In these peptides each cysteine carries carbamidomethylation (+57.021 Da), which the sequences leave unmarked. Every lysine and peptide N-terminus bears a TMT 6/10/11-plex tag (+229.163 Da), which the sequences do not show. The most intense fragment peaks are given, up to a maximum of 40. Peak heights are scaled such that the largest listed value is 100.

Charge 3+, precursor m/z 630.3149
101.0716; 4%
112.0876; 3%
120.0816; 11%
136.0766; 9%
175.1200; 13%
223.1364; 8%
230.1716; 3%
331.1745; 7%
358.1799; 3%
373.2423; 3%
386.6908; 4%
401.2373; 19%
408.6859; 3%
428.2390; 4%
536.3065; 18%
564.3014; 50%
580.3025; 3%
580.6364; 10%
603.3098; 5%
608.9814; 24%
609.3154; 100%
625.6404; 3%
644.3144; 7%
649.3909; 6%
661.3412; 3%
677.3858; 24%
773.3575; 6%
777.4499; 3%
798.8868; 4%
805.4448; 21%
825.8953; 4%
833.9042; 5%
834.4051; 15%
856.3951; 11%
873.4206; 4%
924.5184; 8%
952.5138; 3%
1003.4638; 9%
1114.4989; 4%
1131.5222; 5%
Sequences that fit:
* GNYIQFM[Oxidation]ESENRR [99%]
Chemical formula: C77[13C]4H126N23[15N]O26S
Calculated monoisotopic mass: 1887.9100 Da
From protein: Oligopeptidase F (Dhaf_3050, B8G012)
Residues: 201-213
Observed mass: 1887.923 Da
Stretches of unproven order: G1-N2, M7-E8, S9-E10, N11-R12
Ions assigned: 101.0716 imm Q | 112.0876 imm R-NH3 | 120.0816 imm F | 136.0766 imm Y | 175.1200 y1 | 223.1364 y3++ | 230.1716 tag ion | 331.1745 y5++ | 373.2423 a2 | 386.6908 y6-H2O++ | 401.2373 b2 | 428.2390 y3-NH3 | 536.3065 a3 | 564.3014 b3 | 608.9814 precursor-CH4SO+++ | 644.3144 y5-NH3 | 649.3909 a4 | 661.3412 y5 | 677.3858 b4 | 773.3575 y6-NH3 | 777.4499 a5 | 805.4448 b5 | 873.4206 y7-CH4SO | 924.5184 a6 | 952.5138 b6

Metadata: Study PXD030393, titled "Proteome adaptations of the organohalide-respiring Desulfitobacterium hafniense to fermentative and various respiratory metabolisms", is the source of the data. Taxon: Desulfitobacterium hafniense DCB-2. Sample details: strain: DCB-2; material: cells; extract: OFF-Gel peptide fraction; fraction: 08. Digestion protease: trypsin. Mass spectrometer Orbitrap Fusion Lumos, fragmentation HCD.